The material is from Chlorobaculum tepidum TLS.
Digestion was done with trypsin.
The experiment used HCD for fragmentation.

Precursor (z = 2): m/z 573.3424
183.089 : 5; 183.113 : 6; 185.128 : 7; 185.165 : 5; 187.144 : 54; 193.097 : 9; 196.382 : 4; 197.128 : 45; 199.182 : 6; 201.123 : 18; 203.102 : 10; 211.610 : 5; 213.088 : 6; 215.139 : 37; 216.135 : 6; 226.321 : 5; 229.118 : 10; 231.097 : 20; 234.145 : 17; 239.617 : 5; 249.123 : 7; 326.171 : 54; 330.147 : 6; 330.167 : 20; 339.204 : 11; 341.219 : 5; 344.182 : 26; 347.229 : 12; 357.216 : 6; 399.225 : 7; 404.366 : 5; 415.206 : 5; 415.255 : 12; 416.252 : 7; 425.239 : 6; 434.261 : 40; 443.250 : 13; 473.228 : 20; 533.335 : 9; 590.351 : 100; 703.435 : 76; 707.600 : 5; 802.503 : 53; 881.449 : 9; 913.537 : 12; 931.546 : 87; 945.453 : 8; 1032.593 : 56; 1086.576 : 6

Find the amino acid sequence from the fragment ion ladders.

From precursor m/z 573.3424 and charge 2+, the neutral mass comes to 1144.670 Da.

The y series goes from the C-terminus, and its starting value is water plus a proton (19.018):
y2 234.145: +215.127 = a mass that would fit K + S
y3 347.229: +113.084 = L/I
y4 434.261: +87.032 = S
y(n) 590.351: +156.090 = a mass that would fit R, or G + V
y(n) 703.435: +113.084 = L/I
y(n) 802.503: +99.068 = V
y(n) 931.546: +129.043 = E
y(n) 1032.593: +101.047 = T
End of the y ladder to MH+: 113.08 = L/I

Reading from the N-terminal end, the b series starts at a proton (1.007):
b2 215.139: +214.132 = a mass that would fit L/I + T
b3 344.182: +129.043 = E
b4 443.250: +99.068 = V

Combined: LTEVL[gap 156.090]SL[gap 215.127]. These steps give only the mass of each gap. I and L are not distinguished.

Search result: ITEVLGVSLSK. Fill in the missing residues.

- GV: calculated 156.090, observed 156.090
- SK: calculated 215.127, observed 215.127
The peptide's calculated mass is 1144.670 Da.

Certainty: 99%
What each peak is: int. SL-H2O 183.113, a2 187.144, b2-H2O 197.128, int. SL 201.123, int. TE-CO 203.102, int. TE-H2O 213.088, b2 215.139, y2-H2O 216.135, int. EV 229.118, int. TE 231.097, y2 234.145, b3-H2O 326.171, int. TEV 330.167, b3 344.182, y3 347.229, int. LGVS 357.216, int. EVLG 399.225, a4 415.255, y4-H2O 416.252, b4-H2O 425.239, y4 434.261, b4 443.250, y6 590.351, y7 703.435, y8 802.503, y9-H2O 913.537, y9 931.546, y10 1032.593